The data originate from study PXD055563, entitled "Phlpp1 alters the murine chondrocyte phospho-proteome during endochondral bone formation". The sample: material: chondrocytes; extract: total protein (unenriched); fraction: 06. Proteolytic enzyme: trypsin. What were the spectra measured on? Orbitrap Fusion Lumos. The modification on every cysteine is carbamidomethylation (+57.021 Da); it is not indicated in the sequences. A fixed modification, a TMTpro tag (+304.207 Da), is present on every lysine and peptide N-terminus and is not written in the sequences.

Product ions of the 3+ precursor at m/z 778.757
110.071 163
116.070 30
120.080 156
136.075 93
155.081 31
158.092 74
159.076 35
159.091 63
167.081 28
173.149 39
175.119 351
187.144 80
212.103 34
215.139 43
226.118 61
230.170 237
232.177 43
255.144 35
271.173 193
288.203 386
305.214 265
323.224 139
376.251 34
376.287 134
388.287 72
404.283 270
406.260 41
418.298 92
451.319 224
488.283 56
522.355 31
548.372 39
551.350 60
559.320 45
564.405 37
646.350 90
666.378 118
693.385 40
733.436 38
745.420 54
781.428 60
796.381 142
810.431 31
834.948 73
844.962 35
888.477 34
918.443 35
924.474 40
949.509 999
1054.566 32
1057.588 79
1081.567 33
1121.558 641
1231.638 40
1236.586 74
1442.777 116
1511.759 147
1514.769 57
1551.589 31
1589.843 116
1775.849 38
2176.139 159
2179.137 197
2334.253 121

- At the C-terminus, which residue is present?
  Arginine (R)

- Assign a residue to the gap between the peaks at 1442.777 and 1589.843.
  The observed gap, 147.066, agrees with the residue mass of phenylalanine (F), 147.068.

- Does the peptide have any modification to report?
  Yes, the peptide is modified: deamidation on N7.

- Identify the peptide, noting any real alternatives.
  VFDKDGN(deam)GFVSAAELR
Reliability: confident

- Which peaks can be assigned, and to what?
  949.509 = y9 | 1121.558 = y11 | 288.203 = y2 | 175.119 = y1 | 404.283 = b1 | 305.214 = cleaved tag | 120.080 = immonium F | 376.287 = a1 | 2334.253 = p | 666.378 = b3 | 1442.777 = b8 | 1589.843 = b9 | 646.350 = y6 | 1236.586 = y12 | 158.092 = y1-NH3 | 834.948 = y13++ | 551.350 = b2 | 488.283 = y4 | 745.420 = y7 | 559.320 = y5 | 693.385 = b7++ | 844.962 = b10++ | 159.076 = int. SA | 888.477 = b11++ | 810.431 = int. FDKD

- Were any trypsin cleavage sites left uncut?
  No cut occurred after K4, so the count is 1.